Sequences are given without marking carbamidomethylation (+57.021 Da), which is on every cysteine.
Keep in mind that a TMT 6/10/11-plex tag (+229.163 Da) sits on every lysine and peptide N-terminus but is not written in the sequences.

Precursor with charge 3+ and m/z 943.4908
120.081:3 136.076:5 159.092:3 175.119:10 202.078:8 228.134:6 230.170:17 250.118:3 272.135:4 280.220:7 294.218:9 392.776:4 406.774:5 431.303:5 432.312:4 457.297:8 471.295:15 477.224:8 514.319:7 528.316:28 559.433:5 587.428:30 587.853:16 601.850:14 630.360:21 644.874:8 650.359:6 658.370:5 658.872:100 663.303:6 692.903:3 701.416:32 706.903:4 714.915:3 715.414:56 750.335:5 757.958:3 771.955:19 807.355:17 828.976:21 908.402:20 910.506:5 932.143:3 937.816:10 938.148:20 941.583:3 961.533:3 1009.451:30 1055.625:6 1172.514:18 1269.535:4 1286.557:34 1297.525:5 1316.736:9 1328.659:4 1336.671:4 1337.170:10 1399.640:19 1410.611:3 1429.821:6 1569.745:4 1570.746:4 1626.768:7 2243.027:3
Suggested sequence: KPQENFGGIINYTTGSWGMNR, 99%
Precursor mass error: +0.9 ppm
Bond coverage: 17 of 20
Measured neutral mass: 2827.451 Da
Order not shown by the fragments: P2-Q3, G18-N20
Peak labels:
m/z 120.081: immonium F
m/z 136.076: immonium Y
m/z 159.092: immonium W
m/z 175.119: y1
m/z 228.134: internal IN
m/z 230.170: tag ion
m/z 272.135: y2-NH3
m/z 294.218: b1 2+
m/z 406.774: b3 2+
m/z 471.295: b4 2+
m/z 477.224: y4
m/z 528.316: b5 2+
m/z 559.433: a1
m/z 587.428: b1
m/z 601.850: b6 2+
m/z 630.360: b7 2+
m/z 650.359: b8-NH3 2+
m/z 658.872: b8 2+
m/z 663.303: y5
m/z 706.903: b9-NH3 2+
m/z 715.414: b9 2+
m/z 750.335: y6
m/z 771.955: b10 2+
m/z 807.355: y7
m/z 828.976: b11 2+
m/z 908.402: y8
m/z 910.506: b12 2+
m/z 937.816: parent-NH3 3+
m/z 938.148: parent-NH3 3+ isotope
m/z 941.583: b4
m/z 1009.451: y9
m/z 1055.625: b5
m/z 1172.514: y10
m/z 1269.535: y11-NH3
m/z 1286.557: y11
m/z 1316.736: b8
m/z 1399.640: y12
m/z 1429.821: b9
m/z 1569.745: y14
m/z 1570.746: y14 isotope
m/z 1626.768: y15

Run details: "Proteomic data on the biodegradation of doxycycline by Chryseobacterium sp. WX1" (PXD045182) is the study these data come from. The sample was taken from Chryseobacterium sp. P567. Recorded for this sample: strain: WX1; material: cells; time: 24 h; medium: doxycycline degradation medium. The protease used was trypsin. MS/MS on Orbitrap Exploris 480, fragmentation by HCD.